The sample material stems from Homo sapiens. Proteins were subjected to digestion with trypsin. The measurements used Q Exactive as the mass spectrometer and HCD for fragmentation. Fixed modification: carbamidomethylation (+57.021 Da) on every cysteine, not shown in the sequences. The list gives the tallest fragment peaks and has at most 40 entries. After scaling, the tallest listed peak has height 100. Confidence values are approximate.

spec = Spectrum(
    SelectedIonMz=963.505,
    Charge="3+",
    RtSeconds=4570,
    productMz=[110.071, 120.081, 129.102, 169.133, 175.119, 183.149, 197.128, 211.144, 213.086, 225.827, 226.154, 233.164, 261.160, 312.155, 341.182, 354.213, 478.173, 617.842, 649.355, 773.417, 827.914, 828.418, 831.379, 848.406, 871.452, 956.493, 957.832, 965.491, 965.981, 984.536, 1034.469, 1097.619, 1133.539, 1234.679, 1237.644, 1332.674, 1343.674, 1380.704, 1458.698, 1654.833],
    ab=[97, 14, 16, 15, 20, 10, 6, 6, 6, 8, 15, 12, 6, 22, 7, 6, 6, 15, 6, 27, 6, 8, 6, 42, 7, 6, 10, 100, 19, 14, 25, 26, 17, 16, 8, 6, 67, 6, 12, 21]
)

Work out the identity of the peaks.
m/z 110.071: imm H
m/z 169.133: int PV-CO
m/z 175.119: y1
m/z 183.149: int PI-CO
m/z 197.128: int PV
m/z 211.144: int PI
m/z 213.086: int PD
m/z 226.154: b2
m/z 312.155: int PVD
m/z 341.182: b3
m/z 354.213: y3-NH3
m/z 478.173: int PGYC
m/z 617.842: b12++
m/z 773.417: b15++
m/z 827.914: y15++
m/z 828.418: y15++ iso1
m/z 831.379: y7-NH3
m/z 848.406: y7
m/z 871.452: b9
m/z 957.832: prec-NH3+++
m/z 984.536: b10
m/z 1034.469: y9
m/z 1097.619: b11
m/z 1133.539: y10
m/z 1234.679: b12
m/z 1237.644: y23-NH3++
m/z 1343.674: y12
m/z 1380.704: y26++
m/z 1458.698: y13
m/z 1654.833: y15

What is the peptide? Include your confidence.
KPDGTTTLGLLHPVDPIVGEPGYCPVR
Est. probability: 0.99

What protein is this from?
Bromodomain-containing protein 7 (BRD7, Q9NPI1), residues 344 to 370.

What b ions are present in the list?
b2, b3, b9, b10, b11, b12 and b15.

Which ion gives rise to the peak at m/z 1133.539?
Identity of m/z 1133.539: y10 - the last 10 residues (VGEPGYCPVR), charge 1+.